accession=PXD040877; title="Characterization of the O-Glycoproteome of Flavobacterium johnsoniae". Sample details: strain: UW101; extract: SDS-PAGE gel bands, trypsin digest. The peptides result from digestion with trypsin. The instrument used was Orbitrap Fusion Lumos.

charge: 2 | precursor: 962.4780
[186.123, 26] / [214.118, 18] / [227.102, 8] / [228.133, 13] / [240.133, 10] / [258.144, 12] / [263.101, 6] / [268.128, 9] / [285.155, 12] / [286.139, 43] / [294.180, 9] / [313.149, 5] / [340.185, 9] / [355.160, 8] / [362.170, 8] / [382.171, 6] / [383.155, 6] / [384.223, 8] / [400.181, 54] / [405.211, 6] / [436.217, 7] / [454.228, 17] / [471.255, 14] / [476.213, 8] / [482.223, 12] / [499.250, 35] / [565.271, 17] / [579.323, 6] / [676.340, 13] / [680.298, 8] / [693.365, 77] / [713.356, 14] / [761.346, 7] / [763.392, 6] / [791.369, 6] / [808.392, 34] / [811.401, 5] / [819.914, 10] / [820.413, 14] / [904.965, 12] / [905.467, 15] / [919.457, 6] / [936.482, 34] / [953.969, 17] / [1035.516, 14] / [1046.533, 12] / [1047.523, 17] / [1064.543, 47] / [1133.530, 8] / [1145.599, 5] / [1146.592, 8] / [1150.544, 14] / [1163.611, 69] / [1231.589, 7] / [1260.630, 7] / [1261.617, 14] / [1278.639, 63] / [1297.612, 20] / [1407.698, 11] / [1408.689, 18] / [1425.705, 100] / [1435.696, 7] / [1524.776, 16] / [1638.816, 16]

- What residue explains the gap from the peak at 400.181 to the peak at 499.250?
  Subtraction gives 99.069, which matches the residue mass of valine (V) (99.068).

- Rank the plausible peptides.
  {"DGINVFDVQKDNREFK": "99%"}

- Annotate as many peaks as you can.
  y2	294.180
y4	579.323
y5	693.365
y6	808.392
y7	936.482
y8	1064.543
y9	1163.611
y10	1278.639
y11	1425.705
y11^2	713.356
y12	1524.776
y13	1638.816
y13^2	819.914
y15^2	904.965
b3	286.139
b4	400.181
b5	499.250
b7	761.346
b11	1231.589
y3-H2O	405.211
y5-NH3	676.340
y6-NH3	791.369
y7-NH3	919.457
y8-H2O	1046.533
y8-NH3	1047.523
y9-H2O	1145.599
y9-NH3	1146.592
y10-H2O	1260.630
y10-NH3	1261.617
y11-H2O	1407.698
y11-NH3	1408.689
y13-NH3^2	811.401
b3-H2O	268.128
b4-H2O	382.171
b4-NH3	383.155
b5-NH3	482.223
a3	258.144
a5	471.255
prec-NH3^2	953.969
internal NV-CO	186.123
internal NV	214.118
internal IN	228.133
internal FD	263.101
internal GIN	285.155
internal VFD	362.170
internal GINV	384.223
internal NVFD	476.213
y13^2+i	820.413
y15^2+i	905.467

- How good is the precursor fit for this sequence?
  Calculated m/z 962.4816 implies an error of -3.7 ppm.